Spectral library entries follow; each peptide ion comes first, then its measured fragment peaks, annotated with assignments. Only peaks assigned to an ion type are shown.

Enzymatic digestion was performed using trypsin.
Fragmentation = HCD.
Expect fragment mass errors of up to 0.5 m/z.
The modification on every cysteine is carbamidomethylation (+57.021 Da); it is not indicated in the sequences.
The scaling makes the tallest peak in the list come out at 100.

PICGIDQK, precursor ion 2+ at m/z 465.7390
129.1/69 = y1-H2O+
147.2/16 = y1+
183.2/100 = a2+
211.2/14 = b2+
257.2/31 = y2-H2O+
275.3/16 = y2+
371.2/7 = b3+
390.3/14 = y3+
391.2/4 = y3+ isotope
428.2/10 = b4+
503.3/4 = y4+
560.4/9 = y5+
561.4/2 = y5+ isotope
656.4/3 = b6+
702.4/3 = y6-H2O+
703.4/6 = y6-NH3+
704.4/3 = y6-NH3+ isotope
720.5/17 = y6+
721.5/9 = y6+ isotope
833.6/5 = y7+
Probability correct: 99%

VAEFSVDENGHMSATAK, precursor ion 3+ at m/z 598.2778
143.2/100 = a2+
147.1/50 = y1+
171.1/89 = b2+
201.2/43 = y2-NH3+
218.2/45 = y2+
300.2/32 = b3+
301.2/34 = y3-H2O+
319.2/19 = y3+
372.3/25 = y4-H2O+
477.3/19 = y5+
506.3/16 = a5+
608.4/41 = y6+
720.4/17 = a7+
Probability correct: 99%